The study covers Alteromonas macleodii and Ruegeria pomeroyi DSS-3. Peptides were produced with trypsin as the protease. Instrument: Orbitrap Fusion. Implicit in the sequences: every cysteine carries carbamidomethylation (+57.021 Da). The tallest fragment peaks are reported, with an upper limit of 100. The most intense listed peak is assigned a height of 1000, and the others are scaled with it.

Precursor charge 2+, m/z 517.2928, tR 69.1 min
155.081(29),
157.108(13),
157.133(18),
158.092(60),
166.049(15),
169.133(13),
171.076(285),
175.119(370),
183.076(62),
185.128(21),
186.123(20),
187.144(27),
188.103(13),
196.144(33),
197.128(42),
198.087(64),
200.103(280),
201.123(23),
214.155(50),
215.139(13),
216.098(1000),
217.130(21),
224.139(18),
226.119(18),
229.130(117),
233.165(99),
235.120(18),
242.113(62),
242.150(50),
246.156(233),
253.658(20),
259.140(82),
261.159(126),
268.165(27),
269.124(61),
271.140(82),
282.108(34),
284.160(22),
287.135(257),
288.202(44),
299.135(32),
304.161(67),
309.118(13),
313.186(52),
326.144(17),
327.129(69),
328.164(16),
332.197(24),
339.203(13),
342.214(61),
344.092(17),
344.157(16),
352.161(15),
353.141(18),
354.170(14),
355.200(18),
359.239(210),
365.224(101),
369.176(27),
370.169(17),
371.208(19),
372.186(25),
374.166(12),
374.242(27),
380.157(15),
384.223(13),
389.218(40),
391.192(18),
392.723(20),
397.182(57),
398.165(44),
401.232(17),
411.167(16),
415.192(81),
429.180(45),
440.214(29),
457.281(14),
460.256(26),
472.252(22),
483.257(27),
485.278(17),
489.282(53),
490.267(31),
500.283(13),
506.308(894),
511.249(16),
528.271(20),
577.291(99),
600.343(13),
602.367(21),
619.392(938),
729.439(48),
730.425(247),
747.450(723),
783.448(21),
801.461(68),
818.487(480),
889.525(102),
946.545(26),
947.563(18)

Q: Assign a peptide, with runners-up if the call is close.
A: SGAAQIFIAR, probability 99%

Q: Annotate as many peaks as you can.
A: 157.11 (y1-H2O); 157.13 (IA-CO internal); 158.09 (y1-NH3); 175.12 (y1); 185.13 (IA internal); 188.10 (a3); 198.09 (b3-H2O); 200.10 (AQ internal); 214.16 (QI-CO internal); 216.10 (b3); 229.13 (y2-NH3); 233.17 (IF-CO internal); 242.15 (QI internal); 246.16 (y2); 259.14 (a4); 261.16 (IF internal); 269.12 (b4-H2O); 271.14 (AAQ internal); 287.14 (b4); 313.19 (AQI internal); 332.20 (FIA internal); 342.21 (y3-NH3); 359.24 (y3); 374.24 (IFI internal); 384.22 (AAQI internal); 389.22 (QIF internal); 397.18 (b5-H2O); 398.17 (b5-NH3); 401.23 (y7-NH3²⁺); 415.19 (b5); 460.26 (AQIF internal); 489.28 (y4-NH3); 500.28 (a6); 506.31 (y4); 511.25 (b6-NH3); 528.27 (b6); 602.37 (y5-NH3); 619.39 (y5); 730.43 (y6-NH3); 747.45 (y6); 801.46 (y7-NH3); 818.49 (y7); 889.53 (y8); 946.55 (y9)

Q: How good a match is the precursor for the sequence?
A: theoretical_mz=517.2931; error=-0.6 ppm.